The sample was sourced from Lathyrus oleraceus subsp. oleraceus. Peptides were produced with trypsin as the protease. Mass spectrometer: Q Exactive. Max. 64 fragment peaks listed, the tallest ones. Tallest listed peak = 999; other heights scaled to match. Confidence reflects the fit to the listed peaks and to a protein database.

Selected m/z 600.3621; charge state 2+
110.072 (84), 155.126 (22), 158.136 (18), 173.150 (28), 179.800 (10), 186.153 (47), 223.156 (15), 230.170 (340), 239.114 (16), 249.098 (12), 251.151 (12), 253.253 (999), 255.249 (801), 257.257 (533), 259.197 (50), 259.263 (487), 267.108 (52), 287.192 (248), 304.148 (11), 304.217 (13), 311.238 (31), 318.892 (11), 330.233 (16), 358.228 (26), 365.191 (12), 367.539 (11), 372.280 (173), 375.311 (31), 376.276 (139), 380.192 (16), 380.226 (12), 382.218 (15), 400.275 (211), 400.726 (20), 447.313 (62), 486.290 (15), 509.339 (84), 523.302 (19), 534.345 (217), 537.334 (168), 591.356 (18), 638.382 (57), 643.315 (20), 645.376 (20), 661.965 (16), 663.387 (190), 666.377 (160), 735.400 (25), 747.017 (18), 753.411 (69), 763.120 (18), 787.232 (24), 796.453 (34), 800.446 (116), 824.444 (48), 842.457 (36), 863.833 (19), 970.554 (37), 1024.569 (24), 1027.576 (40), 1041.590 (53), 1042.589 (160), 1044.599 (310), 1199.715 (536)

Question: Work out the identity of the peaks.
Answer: immonium H at 110.072; tag ion at 230.170; a1+ at 259.197; b1+ at 287.192; a2+ at 372.280; y1+ at 376.276; internal LHE at 380.192; b2+ at 400.275; y5++ at 400.726; y2+ at 447.313; a3+ at 509.339; y3+ at 534.345; b3+ at 537.334; precursor-H2O++ at 591.356; a4+ at 638.382; y4-H2O+ at 645.376; y4+ at 663.387; b4+ at 666.377; b5-H2O+ at 735.400; b5+ at 753.411; a6+ at 796.453; y5+ at 800.446; b6+ at 824.444; precursor+ at 1199.715

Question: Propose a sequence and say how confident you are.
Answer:
1. [+229.1629]-GLHESAK[+229.1629] | near certain, 99%

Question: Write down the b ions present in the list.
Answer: b1, b2, b3, b4, b5 and b6.

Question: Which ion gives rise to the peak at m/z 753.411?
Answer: The ion b5+ accounts for m/z 753.411: the first 5 residues (GLHES), charge 1+.

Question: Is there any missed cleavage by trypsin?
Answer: Zero.

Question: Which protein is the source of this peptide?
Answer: 40S ribosomal protein S12 (KIW84_071255, A0A9D4VIJ7, Pisum sativum), residues 46 to 52.